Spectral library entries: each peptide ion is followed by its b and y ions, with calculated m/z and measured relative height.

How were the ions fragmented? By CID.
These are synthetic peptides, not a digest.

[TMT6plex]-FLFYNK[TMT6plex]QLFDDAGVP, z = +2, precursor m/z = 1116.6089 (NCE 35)
637.391:20 "b3"
700.411:10 "b7^2"
756.953:20 "b8^2"
830.487:20 "b9^2"
888.000:160 "b10^2"
914.497:30 "b5"
945.514:290 "b11^2"
961.463:10 "y9"
981.032:100 "b12^2"
1009.543:480 "b13^2"
1059.077:1000 "b14^2"

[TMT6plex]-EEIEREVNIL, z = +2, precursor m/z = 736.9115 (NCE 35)
359.213:60 "b1"
443.745:70 "b5^2"
488.255:120 "b2"
508.267:90 "b6^2"
557.801:70 "b7^2"
587.340:20 "y5"
601.339:140 "b3"
614.822:840 "b8^2"
671.364:1000 "b9^2"
730.382:110 "b4"
743.441:80 "y6"
872.484:50 "y7"
886.483:10 "b5"
985.568:110 "y8"
1015.526:20 "b6"
1114.594:100 "b7"
1228.637:50 "b8"

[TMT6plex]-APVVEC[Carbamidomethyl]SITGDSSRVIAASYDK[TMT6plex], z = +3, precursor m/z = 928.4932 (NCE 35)
301.207:100 "b1"
376.276:270 "y1"
491.303:30 "y2"
497.328:50 "b3"
498.782:30 "y7^2"
596.397:50 "b4"
626.367:10 "y9^2"
654.366:50 "y3"
669.883:10 "y10^2"
713.399:620 "y11^2"
725.440:70 "b5"
741.398:90 "y4"
770.912:30 "y12^2"
799.423:40 "y13^2"
812.435:90 "y5"
844.927:80 "b14^2"
849.947:60 "y14^2"
883.472:120 "y6"
885.470:110 "b6"
894.462:120 "b15^2"
906.489:30 "y15^2"
950.005:20 "y16^2"
951.004:50 "b16^2"
972.502:20 "b7"
986.522:50 "b17^2"
996.556:40 "y7"
1022.041:30 "b18^2"
1030.020:120 "y17^2"
1065.557:60 "b19^2"
1085.586:40 "b8"
1094.541:140 "y18^2"
1095.625:110 "y8"
1144.076:30 "y19^2"
1186.634:20 "b9"
1204.602:720 "b21^2"
1242.136:1000 "y21^2"
1243.655:630 "b10"
1358.682:200 "b11"
1425.790:30 "y11"
1698.886:20 "y14"